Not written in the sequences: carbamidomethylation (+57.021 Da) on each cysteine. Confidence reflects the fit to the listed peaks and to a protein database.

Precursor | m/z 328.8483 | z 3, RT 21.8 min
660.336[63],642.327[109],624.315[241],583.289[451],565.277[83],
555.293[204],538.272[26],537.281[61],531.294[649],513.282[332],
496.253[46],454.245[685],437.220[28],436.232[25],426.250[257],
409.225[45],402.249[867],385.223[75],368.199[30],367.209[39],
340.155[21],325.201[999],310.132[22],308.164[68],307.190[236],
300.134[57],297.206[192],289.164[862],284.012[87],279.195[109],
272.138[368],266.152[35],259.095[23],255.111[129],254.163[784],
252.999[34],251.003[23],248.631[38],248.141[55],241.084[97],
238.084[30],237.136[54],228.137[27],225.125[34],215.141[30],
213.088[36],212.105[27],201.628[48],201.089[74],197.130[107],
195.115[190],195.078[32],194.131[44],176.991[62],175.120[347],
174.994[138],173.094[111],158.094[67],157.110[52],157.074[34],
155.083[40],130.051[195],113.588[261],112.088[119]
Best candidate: RPAEELNR
Match confidence: 0.99
Mods: none
Formula: C40H69N15O14
Calculated monoisotopic mass: 983.5148 Da
Matched intensity: 78%
Source protein: Probable ATP-dependent RNA helicase DDX43 (DDX43, Q9NXZ2)
Position in protein: 30-37
Order not fixed by the main ion series: R1-P2
What each peak is: y1 = 175.120, y2 = 289.164, y3 = 402.249, y3++ = 201.628, y4 = 531.294, y4++ = 266.152, y5 = 660.336, b2 = 254.163, b3 = 325.201, b4 = 454.245, b5 = 583.289, y1-H2O = 157.110, y1-NH3 = 158.094, y2-NH3 = 272.138, y3-NH3 = 385.223, y4-H2O = 513.282, y5-H2O = 642.327, b2-NH3 = 237.136, b3-H2O = 307.190, b4-H2O = 436.232, b4-NH3 = 437.220, b5-H2O = 565.277, a3 = 297.206, a4 = 426.250, a5 = 555.293, int AE-CO = 173.094, int AE = 201.089, int LN = 228.137, int EE-H2O = 241.084, int EE = 259.095, imm R-NH3 = 112.088

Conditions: Derived from Homo sapiens. The peptides come from proteins digested with trypsin. The experiment used HCD for fragmentation.